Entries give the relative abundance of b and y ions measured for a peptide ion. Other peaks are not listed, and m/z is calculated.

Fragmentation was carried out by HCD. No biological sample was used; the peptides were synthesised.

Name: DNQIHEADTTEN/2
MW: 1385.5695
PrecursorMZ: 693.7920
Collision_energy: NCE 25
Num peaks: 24
133.061 100 y1
230.077 8 b2
262.103 39 y2
358.136 13 b3
363.151 20 y3
462.196 8 b8^2
464.199 8 y4
471.220 5 b4
512.720 14 b9^2
563.244 10 b10^2
579.226 5 y5
608.279 10 b5
627.765 11 b11^2
650.263 1 y6
737.321 12 b6
779.305 1 y7
808.358 20 b7
916.364 5 y8
923.385 25 b8
1024.433 29 b9
1029.448 4 y9
1125.481 22 b10
1157.507 2 y10
1254.523 39 b11

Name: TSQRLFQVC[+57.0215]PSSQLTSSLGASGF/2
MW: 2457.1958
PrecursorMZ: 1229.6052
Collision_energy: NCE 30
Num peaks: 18
223.108 18 y2
310.140 17 y3
381.177 16 y4
438.198 16 y5
473.247 21 b4
551.282 14 y6
586.331 16 b5
638.314 22 y7
733.399 29 b6
816.912 17 b14^2
861.458 53 b7
954.468 18 b17^2
960.526 84 b8
1120.557 100 b9
1338.654 23 y14
1391.674 14 b12
1519.732 30 b13
1632.816 21 b14

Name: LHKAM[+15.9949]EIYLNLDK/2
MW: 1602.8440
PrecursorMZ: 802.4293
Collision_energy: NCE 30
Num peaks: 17
147.113 17 y1
251.150 100 b2
262.140 24 y2
375.224 7 y3
379.245 10 b3
450.282 11 b4
489.267 20 y4
602.351 9 y5
677.358 34 y11^2
745.887 31 y12^2
765.414 16 y6
839.444 10 b7
1007.541 7 y8
1154.576 8 y9
1225.613 29 y10
1229.635 9 b10
1353.708 22 y11

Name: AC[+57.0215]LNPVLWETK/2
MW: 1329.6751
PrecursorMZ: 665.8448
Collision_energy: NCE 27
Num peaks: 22
147.113 2 y1
232.075 70 b2
248.160 8 y2
345.159 19 b3
377.203 7 y3
436.747 8 y7^2
459.202 13 b4
493.769 2 y8^2
550.311 1 y9^2
556.255 1 b5
563.282 20 y4
630.326 4 y10^2
655.323 2 b6
676.366 13 y5
768.407 2 b7
775.435 5 y6
872.488 100 y7
954.487 1 b8
986.531 48 y8
1083.529 1 b9
1099.615 43 y9
1184.577 1 b10

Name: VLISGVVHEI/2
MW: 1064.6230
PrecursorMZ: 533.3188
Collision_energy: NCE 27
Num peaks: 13
132.102 1 y1
213.160 91 b2
326.244 9 b3
398.203 30 y3
413.276 4 b4
427.243 10 y8^2
483.785 1 y9^2
497.272 13 y4
596.340 3 y5
653.362 29 y6
740.394 97 y7
853.478 100 y8
966.562 12 y9

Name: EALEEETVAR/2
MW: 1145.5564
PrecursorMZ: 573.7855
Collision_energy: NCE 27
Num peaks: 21
175.119 10 y1
201.087 52 b2
246.156 30 y2
288.161 1 y5^2
314.171 16 b3
345.224 17 y3
352.682 1 y6^2
417.204 6 y7^2
443.214 7 b4
446.272 39 y4
473.746 25 y8^2
509.264 2 y9^2
572.256 2 b5
575.315 58 y5
701.299 1 b6
704.357 100 y6
802.346 1 b7
833.400 76 y7
901.415 1 b8
946.484 28 y8
1017.521 2 y9